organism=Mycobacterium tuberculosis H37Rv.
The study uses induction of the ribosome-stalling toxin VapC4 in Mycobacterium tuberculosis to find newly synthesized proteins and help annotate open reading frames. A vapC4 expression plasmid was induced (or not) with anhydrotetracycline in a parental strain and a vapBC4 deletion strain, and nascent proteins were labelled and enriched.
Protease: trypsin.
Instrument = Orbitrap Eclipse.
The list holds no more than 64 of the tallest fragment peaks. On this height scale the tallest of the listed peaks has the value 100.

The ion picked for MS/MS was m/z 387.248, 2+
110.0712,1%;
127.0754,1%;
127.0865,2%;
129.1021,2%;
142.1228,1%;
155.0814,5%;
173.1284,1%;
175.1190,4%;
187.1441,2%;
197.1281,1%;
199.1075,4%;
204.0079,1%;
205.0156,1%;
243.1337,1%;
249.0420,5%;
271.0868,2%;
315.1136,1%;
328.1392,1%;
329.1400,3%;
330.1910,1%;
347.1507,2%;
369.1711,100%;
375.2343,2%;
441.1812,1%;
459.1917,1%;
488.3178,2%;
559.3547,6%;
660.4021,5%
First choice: ITAITVR
Probability correct: 90%
Share of listed intensity explained: 13%
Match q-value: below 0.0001
From protein: ECF RNA polymerase sigma factor SigJ (sigJ, L0TCG5)
Residues: 269-275
Organism: Mycobacterium tuberculosis
Precursor neutral mass: 772.481 Da
Stretches of unproven order: T5-V6
Marked peaks: 175.1190: y1; 375.2343: y3; 488.3178: y4; 559.3547: y5; 660.4021: y6; 197.1281: b2-18; 187.1441: a2